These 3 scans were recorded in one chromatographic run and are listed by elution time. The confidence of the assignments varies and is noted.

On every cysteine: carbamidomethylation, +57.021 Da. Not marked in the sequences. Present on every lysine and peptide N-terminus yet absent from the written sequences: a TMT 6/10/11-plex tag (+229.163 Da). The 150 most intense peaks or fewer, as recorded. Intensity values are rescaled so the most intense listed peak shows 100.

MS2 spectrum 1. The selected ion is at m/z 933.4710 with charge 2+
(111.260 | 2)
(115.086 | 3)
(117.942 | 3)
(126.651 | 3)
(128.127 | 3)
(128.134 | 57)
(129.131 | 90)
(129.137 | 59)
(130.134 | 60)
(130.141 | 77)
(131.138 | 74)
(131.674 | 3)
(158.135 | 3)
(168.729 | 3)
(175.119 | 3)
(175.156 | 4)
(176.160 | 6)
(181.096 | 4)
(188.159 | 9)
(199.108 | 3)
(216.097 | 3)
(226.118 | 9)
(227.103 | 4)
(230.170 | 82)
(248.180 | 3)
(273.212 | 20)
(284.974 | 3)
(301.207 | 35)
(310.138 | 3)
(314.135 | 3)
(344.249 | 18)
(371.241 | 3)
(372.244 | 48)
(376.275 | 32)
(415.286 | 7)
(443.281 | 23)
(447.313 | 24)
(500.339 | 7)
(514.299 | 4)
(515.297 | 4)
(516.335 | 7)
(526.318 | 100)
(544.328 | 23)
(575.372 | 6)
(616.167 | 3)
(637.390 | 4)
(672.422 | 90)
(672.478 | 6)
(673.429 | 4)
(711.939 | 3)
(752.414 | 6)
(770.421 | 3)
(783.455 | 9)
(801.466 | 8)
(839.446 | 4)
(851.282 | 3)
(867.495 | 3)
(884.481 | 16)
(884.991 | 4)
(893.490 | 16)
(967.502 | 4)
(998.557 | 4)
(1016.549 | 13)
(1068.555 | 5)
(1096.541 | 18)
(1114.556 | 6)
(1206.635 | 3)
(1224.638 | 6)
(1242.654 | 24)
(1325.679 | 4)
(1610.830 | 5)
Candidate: AAAT[+79.9663]PESQEPQAK
Est. probability: 65%
Competing matches: AAATPES[+79.9663]QEPQAK [30%]
Source protein: MARCKS-related protein (MARCKSL1, P49006); Protein positions: 145-157; Observed mass: 1864.927 Da
Peak assignments for the first candidate:
b(4)-H3PO4 526.318
y(4) 672.422
tag reporter 129.131
whole tag 230.170
tag reporter 130.141
tag reporter 131.138
tag reporter 130.134
tag reporter 129.137
tag reporter 128.134
b(2) 372.244
b(1) 301.207
y(1) 376.275
y(2) 447.313
y(9) 1242.654
b(3) 443.281
a(1) 273.212
b(9)-H3PO4 1096.541
a(2) 344.249
parent-H3PO4²⁺ 884.481
y(7) 1016.549
y(5)-H2O 783.455
int PQ 226.118
y(5) 801.466
a(3) 415.286
b(6)-H3PO4 752.414
y(9)-H2O 1224.638
y(3) 575.372
b(7)-H3PO4 839.446
y(4) 13C 673.429
b(8)-H3PO4 967.502
y(10)-H3PO4 1325.679
int PE 227.103
int SQ 216.097
int PE-CO 199.108
int PES 314.135
tag reporter 128.127

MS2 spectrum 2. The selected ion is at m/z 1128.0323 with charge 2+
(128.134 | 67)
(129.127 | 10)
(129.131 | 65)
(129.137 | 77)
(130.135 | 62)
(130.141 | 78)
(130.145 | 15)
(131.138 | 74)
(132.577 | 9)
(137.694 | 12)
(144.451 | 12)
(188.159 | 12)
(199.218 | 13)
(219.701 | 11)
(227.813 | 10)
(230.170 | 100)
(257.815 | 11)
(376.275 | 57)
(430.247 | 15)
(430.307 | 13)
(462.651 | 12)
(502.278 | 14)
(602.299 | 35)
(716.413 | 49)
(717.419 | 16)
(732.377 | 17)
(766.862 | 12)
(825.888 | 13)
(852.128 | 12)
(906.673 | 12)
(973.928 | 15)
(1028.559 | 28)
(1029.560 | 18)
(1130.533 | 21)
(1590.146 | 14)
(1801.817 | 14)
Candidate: AEGDSAGTAGT[+79.9663]PGGTPAGDK
Est. probability: 40%
Competing matches: AEGDS[+79.9663]AGTAGTPGGTPAGDK [35%]; AEGDSAGT[+79.9663]AGTPGGTPAGDK [10%]
Source protein: SWI/SNF-related matrix-associated actin-dependent regulator of chromatin subfamily D member 2 (SMARCD2, Q92925); Protein positions: 207-226; Observed mass: 2254.050 Da
Peak assignments for the first candidate:
whole tag 230.170
tag reporter 130.141
tag reporter 129.137
tag reporter 131.138
tag reporter 128.134
tag reporter 129.131
tag reporter 130.135
y(1) 376.275
y(5) 716.413
b(4) 602.299
y(9) 1028.559
y(9) 13C 1029.560
y(5) 13C 717.419
b(2) 430.247
tag reporter 130.145
tag reporter 129.127

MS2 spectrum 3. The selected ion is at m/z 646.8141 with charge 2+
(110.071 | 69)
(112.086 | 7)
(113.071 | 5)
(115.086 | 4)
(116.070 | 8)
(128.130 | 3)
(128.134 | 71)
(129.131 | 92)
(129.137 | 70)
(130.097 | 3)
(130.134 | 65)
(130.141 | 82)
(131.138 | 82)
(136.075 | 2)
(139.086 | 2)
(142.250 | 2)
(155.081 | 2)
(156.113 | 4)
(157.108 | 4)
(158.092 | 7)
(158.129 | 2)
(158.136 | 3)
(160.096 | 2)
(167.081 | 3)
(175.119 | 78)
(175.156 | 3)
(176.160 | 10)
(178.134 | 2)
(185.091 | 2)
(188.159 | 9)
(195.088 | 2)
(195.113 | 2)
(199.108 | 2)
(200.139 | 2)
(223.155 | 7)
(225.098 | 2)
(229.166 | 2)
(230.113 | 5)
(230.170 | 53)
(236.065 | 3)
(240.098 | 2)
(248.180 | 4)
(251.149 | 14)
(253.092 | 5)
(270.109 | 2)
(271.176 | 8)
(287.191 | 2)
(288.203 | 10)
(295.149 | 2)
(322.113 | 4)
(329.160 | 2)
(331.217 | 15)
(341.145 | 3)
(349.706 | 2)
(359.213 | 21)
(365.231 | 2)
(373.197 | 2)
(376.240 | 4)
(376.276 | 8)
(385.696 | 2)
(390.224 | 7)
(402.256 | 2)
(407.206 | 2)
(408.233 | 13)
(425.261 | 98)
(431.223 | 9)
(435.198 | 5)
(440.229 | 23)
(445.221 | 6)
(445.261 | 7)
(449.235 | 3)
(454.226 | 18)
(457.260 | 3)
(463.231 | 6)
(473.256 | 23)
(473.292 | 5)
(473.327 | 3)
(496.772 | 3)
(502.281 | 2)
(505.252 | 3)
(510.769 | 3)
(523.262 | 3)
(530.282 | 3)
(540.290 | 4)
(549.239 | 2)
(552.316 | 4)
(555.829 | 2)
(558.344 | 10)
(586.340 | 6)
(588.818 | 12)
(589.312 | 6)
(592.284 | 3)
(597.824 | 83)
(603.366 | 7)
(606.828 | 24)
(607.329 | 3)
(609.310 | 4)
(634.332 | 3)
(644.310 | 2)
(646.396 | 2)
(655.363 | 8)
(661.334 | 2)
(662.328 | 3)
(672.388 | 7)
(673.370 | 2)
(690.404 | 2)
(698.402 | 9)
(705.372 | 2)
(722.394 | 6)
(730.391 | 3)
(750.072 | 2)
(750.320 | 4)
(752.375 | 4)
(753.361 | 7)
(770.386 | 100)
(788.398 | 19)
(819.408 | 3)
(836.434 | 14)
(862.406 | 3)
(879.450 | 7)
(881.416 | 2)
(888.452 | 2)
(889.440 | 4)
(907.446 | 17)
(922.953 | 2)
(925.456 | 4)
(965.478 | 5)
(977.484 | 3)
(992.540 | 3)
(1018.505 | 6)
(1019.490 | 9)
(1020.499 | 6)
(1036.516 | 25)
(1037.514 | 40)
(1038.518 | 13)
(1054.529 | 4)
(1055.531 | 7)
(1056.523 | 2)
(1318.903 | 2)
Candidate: ENLS[+79.9663]DHLR
Est. probability: 99%
Modified residues: phosphorylation on S4; Calculated mass: 1291.6125 Da; Error: +0.9 ppm; Share of listed intensity explained: 70%; Bonds covered: 7 of 7; Source protein: NK-tumor recognition protein (NKTR, P30414); Protein positions: 863-870; Observed mass: 1291.614 Da
Peak assignments:
b(5)-H3PO4 770.386
y(3) 425.261
tag reporter 129.131
parent-H3PO4²⁺ 597.824
tag reporter 131.138
tag reporter 130.141
y(1) 175.119
tag reporter 128.134
tag reporter 129.137
imm. H 110.071
tag reporter 130.134
whole tag 230.170
b(2) 473.256
b(1) 359.213
b(6)-H3PO4²⁺ 454.226
b(6)-H3PO4 907.446
a(1) 331.217
y(7)-H3PO4 836.434
int HL 251.149
y(3)-NH3 408.233
y(2) 288.203
a(3) 558.344
b(4)-H3PO4 655.363
y(2)-NH3 271.176
int HL-CO 223.155
imm. R-NH3 112.086
y(1)-NH3 158.092
a(2) 445.261
b(3) 586.340
y(6)-H3PO4 722.394
int DH 253.092
y(5)-H3PO4 609.310
y(1)-H2O 157.108
y(4) 540.290
y(4)-NH3 523.262
tag reporter 128.130
b(7)-H3PO4²⁺ 510.769
int DH-CO 225.098

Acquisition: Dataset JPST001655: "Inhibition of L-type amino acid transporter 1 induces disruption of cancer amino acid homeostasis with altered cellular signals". Material from Homo sapiens was analysed. Conditions of this sample: material: biliary tract cancer cells; strain: KKU-100; time: 30 min; extract: Fe(III)-IMAC phosphopeptide enrichment. Peptides were generated by digestion with trypsin. Data were collected on Q Exactive.